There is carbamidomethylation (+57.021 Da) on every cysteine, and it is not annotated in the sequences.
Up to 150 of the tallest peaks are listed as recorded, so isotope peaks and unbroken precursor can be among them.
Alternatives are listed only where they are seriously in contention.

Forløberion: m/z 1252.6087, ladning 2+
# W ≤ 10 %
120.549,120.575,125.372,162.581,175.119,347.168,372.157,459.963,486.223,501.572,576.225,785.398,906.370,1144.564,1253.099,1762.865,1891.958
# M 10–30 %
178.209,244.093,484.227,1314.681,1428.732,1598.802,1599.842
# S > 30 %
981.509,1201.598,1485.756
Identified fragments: y(1) (175.119), y(3) (347.168), y(4) (484.227), y(7) (785.398), y(9) (981.509), y(10) (1144.564), y(11) (1201.598), y(12) (1314.681), y(13) (1428.732), y(14) (1485.756), y(15) (1598.802), b(3) (244.093), b(4) (372.157), b(8) (906.370), int DQLE (486.223)
Suggested sequence: GADQLEEYLGNLGYPVTSIHGDR, very high, 99%
Modified residues: none
Chemical formula: C109H166N30O38
Precursor mass error: +2.0 ppm
Matched intensity: 82%
Backbone bonds with an ion: 13 of 22
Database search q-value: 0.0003
Source protein: RNA helicase (LOC113492699, A0A7E5VCU1)
Residues: 535-557
Order not fixed by the main ion series: G1-D3, L5-Y8, P15-V16, T17-I19, G21-D22

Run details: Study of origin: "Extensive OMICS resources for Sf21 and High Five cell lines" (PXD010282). Species listed for the study: Spodoptera frugiperda and Trichoplusia ni. Recorded for this sample: strain: High Five; material: cells; extract: tryptic peptides, high pH reversed-phase prefractionated; method: MaxQuant Andromeda peak list, HCD FTMS. Proteins were digested with trypsin. Note that fragments of known charge are reported as if singly charged.